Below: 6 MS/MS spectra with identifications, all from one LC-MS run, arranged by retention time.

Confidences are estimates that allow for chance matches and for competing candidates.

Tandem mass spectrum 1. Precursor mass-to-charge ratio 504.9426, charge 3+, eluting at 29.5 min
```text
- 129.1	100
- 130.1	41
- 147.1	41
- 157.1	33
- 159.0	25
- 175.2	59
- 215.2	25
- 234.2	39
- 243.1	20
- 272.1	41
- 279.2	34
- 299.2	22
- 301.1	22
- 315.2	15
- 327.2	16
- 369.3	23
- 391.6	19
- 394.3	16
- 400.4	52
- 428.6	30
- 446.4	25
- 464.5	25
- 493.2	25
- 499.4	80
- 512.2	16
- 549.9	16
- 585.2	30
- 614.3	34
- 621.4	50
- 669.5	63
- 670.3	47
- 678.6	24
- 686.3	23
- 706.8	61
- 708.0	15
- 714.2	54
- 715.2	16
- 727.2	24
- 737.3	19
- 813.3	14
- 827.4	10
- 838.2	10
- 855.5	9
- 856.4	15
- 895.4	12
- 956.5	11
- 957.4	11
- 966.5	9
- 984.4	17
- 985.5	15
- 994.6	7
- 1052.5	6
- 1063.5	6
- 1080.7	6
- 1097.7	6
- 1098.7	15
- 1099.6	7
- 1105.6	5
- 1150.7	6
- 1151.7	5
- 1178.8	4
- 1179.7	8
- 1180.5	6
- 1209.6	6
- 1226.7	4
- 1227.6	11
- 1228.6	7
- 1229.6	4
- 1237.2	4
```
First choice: RDPSEEIEILRR (confidence 0.99)
Chemical formula: C63H109N21O22; Bond coverage: 7 of 11; Observed mass: 1511.806 Da
Fragment annotation: 129.1 -> a1, 157.1 -> y1-18, 175.2 -> y1, 272.1 -> b2, 279.2 -> y4(2+), 369.3 -> b3, 400.4 -> y6(2+), 585.2 -> b5, 621.4 -> y10(2+), 686.3 -> y5, 714.2 -> b6, 715.2 -> b6 M+1, 827.4 -> b7, 956.5 -> b8, 1052.5 -> b9-17

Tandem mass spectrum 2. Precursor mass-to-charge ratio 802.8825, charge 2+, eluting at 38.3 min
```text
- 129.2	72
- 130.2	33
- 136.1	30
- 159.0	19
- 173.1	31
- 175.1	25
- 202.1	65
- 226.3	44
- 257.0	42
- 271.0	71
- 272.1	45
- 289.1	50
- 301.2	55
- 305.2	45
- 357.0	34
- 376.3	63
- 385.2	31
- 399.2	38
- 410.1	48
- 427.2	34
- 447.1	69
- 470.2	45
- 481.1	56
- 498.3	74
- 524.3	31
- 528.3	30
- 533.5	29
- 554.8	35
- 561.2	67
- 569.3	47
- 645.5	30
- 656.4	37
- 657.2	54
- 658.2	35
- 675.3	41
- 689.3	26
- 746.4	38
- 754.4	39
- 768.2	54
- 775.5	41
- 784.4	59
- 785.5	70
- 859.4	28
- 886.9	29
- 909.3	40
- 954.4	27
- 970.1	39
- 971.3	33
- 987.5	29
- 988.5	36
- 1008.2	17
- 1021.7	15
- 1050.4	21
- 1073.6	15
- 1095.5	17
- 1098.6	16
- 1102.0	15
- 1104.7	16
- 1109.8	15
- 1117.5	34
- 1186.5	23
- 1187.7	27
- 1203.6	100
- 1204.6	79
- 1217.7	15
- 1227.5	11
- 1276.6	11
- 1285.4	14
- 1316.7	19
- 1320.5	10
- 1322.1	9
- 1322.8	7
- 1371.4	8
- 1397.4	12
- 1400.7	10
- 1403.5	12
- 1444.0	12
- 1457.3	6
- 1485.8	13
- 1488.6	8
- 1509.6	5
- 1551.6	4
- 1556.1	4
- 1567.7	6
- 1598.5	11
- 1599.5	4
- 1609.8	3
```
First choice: SNSISEQLANPDMAK (confidence 0.99)
Chemical formula: C65H109N19O26S; Bond coverage: 6 of 14; Observed mass: 1603.750 Da
Fragment annotation: 202.1 -> b2, 271.0 -> b3-18, 289.1 -> b3, 561.2 -> y5, 675.3 -> y6, 746.4 -> y7 or b7, 859.4 -> y8 or b8, 987.5 -> y9, 1186.5 -> y11-17, 1203.6 -> y11, 1204.6 -> y11 M+1, 1316.7 -> y12, 1403.5 -> y13

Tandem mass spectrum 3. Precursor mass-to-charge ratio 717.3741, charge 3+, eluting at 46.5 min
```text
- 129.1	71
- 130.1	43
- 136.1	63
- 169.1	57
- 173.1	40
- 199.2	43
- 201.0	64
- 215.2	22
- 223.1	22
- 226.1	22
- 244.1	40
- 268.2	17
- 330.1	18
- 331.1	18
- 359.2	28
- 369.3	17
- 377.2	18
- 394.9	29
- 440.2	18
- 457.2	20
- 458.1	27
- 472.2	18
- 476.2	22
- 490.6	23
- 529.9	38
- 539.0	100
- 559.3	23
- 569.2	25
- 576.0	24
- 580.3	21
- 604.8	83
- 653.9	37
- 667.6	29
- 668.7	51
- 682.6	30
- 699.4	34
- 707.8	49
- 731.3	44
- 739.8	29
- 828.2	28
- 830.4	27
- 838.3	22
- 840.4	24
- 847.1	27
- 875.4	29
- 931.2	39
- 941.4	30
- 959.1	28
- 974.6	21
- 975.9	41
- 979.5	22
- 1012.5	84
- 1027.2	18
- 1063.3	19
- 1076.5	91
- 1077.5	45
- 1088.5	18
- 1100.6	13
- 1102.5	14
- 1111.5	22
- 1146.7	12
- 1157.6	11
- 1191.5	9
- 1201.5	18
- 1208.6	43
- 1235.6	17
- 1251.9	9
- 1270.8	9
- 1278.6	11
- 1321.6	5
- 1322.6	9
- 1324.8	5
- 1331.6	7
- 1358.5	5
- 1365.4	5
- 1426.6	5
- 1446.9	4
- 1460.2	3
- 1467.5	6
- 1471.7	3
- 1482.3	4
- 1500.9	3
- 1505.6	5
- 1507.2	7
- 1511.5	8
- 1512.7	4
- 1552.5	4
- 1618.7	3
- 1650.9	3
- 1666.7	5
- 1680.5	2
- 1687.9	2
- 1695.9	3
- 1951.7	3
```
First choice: LSAGETLTVSDPPDVLDRHK (confidence 0.99)
Chemical formula: C92H152N26O33; Bond coverage: 9 of 19; Observed mass: 2149.100 Da
Fragment annotation: 129.1 -> y1-18, 173.1 -> a2, 201.0 -> b2, 244.1 -> a3, 440.2 -> y3, 458.1 -> b5, 490.6 -> y8(2+), 539.0 -> y9(2+), 559.3 -> b6, 668.7 -> b19(3+) or y5, 739.8 -> y13(2+), 847.1 -> y15(2+) or b17-18(2+), 975.9 -> y18(2+), 979.5 -> y8, 1076.5 -> y9, 1077.5 -> y9 M+1, 1191.5 -> y10, 1278.6 -> y11

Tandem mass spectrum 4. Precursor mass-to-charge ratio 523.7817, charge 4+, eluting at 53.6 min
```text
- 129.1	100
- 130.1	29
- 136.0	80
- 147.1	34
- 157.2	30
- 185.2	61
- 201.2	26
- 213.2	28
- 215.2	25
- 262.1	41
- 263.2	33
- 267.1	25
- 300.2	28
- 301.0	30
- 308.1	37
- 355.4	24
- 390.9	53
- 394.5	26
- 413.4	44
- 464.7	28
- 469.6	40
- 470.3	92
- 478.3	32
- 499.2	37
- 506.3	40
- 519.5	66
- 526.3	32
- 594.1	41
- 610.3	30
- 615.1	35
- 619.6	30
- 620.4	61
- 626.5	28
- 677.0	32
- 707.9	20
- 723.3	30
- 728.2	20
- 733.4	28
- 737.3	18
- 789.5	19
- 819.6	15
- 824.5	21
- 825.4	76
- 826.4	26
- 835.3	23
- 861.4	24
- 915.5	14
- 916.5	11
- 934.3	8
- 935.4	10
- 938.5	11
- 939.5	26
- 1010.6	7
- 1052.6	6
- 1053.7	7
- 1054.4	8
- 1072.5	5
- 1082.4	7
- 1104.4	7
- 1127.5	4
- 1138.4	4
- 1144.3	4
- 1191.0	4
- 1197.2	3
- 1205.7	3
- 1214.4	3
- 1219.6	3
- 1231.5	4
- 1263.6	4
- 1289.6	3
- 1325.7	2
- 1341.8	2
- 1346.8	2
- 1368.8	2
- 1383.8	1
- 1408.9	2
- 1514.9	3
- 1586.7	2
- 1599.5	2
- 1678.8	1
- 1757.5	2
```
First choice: QSPSDLLLGKDIPLHESSR (confidence 0.99)
Chemical formula: C90H150N26O31; Bond coverage: 12 of 18; Observed mass: 2091.098 Da
Fragment annotation: 157.2 -> y1-18 or b3(2+), 262.1 -> y2, 308.1 -> y5(2+), 394.5 -> y10(3+), 413.4 -> y7(2+), 478.3 -> y4, 519.5 -> parent-18(4+), 594.1 -> y16(3+), 610.3 -> b6-18, 615.1 -> y5, 619.6 -> y11(2+), 626.5 -> y17(3+), 723.3 -> b7-18, 728.2 -> y6, 789.5 -> y14(2+), 825.4 -> y7, 826.4 -> y7 M+1, 938.5 -> y8, 939.5 -> y17(2+), 1053.7 -> y9, 1346.8 -> b13-18

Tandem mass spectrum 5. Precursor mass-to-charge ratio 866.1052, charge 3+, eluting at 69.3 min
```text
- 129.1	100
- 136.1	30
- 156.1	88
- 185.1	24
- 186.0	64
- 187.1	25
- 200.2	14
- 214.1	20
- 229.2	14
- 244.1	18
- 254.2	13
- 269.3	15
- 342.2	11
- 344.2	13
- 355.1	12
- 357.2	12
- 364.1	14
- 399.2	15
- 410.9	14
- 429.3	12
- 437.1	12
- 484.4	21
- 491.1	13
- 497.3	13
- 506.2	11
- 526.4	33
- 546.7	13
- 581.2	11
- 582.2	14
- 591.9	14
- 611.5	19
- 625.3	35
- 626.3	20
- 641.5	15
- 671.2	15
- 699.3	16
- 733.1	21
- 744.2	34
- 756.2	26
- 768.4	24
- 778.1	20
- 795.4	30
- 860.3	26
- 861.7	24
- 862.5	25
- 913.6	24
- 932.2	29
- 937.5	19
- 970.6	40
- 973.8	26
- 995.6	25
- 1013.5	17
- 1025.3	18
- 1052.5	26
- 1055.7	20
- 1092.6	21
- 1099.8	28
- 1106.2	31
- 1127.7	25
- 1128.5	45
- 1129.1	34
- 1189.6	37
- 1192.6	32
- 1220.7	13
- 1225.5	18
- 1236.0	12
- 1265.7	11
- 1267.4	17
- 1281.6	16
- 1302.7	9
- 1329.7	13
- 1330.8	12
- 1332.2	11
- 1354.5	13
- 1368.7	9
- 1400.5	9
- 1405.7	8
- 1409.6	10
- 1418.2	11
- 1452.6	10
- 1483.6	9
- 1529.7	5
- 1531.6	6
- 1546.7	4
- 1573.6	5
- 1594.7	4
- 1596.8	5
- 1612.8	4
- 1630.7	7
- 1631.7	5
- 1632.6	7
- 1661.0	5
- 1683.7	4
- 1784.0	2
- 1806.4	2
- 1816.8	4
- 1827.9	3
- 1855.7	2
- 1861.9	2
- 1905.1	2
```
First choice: NVKGPDGLNAFESTDNQAIKDLLH (confidence 0.99)
Chemical formula: C112H178N32O39; Bond coverage: 13 of 23; Observed mass: 2595.294 Da
Fragment annotation: 156.1 -> y1, 186.0 -> a2, 200.2 -> b4(2+), 214.1 -> b2, 269.3 -> y2, 342.2 -> b3, 399.2 -> b4, 497.3 -> y4, 526.4 -> y9(2+), 625.3 -> y5, 795.4 -> y22(3+), 860.3 -> parent-18(3+), 937.5 -> y8, 1099.8 -> y20(2+), 1128.5 -> y21(2+), 1329.7 -> b13, 1330.8 -> b13 M+1, 1354.5 -> y12, 1483.6 -> y13, 1612.8 -> y14-18, 1630.7 -> y14, 1631.7 -> y14 M+1, 1683.7 -> y15-18

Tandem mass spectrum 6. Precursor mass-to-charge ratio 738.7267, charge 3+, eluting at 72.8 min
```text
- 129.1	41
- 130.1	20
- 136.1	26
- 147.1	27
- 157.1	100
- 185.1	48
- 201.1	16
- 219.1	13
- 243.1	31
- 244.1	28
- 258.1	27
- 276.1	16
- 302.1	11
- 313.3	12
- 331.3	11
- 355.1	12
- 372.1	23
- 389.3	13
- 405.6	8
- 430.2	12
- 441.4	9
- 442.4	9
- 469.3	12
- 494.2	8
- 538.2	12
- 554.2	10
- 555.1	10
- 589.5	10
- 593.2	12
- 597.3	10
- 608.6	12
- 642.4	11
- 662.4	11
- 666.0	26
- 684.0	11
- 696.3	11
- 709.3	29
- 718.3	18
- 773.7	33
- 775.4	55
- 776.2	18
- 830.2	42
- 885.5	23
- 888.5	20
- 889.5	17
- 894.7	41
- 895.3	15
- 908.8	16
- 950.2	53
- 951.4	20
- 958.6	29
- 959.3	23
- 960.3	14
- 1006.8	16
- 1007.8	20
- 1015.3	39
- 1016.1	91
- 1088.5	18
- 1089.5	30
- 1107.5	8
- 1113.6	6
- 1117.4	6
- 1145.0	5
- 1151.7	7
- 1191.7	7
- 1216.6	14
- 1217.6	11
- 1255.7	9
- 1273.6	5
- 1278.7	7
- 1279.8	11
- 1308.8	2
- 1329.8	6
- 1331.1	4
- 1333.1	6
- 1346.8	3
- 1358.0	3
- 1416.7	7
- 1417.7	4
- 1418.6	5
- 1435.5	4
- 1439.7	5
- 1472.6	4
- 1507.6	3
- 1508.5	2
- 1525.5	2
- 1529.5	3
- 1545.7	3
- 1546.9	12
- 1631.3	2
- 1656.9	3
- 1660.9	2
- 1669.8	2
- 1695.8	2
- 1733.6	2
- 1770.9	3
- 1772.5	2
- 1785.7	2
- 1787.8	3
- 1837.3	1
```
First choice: ALNQEIESLKEALGNSQLEK (confidence 0.99)
Chemical formula: C94H160N26O35; Bond coverage: 16 of 19; Observed mass: 2213.158 Da
Fragment annotation: 129.1 -> y1-18, 147.1 -> y1, 157.1 -> a2, 185.1 -> b2, 258.1 -> y2-18, 276.1 -> y2, 372.1 -> y3-17, 389.3 -> y3, 538.2 -> b5-18, 608.6 -> y11(2+), 709.3 -> y13(2+) or y19-18(3+), 718.3 -> y6, 773.7 -> y14(2+), 775.4 -> y7, 776.2 -> y7 M+1, 830.2 -> y15(2+), 885.5 -> b8 or y16-18(2+), 888.5 -> y8, 894.7 -> y16(2+), 958.6 -> y17(2+), 1015.3 -> y18(2+), 1088.5 -> y10, 1216.6 -> y11, 1217.6 -> y11 M+1, 1255.7 -> b11, 1329.8 -> y12, 1416.7 -> y13, 1417.7 -> y13 M+1, 1439.7 -> b13, 1545.7 -> y14, 1770.9 -> y16-17, 1787.8 -> y16

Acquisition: This sample is of Xenopus laevis origin. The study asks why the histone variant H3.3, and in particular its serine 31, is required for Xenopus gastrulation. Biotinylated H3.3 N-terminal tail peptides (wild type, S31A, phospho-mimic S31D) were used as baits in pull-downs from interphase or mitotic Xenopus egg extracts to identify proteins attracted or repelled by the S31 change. The sample: material: egg extract; extract: biotinylated H3.3 N-terminal tail peptide pull-down, streptavidin beads. Protease: trypsin. The fragmentation method was HCD, and the measurements were made on Orbitrap Fusion. Fragment tolerance: 0.5 m/z.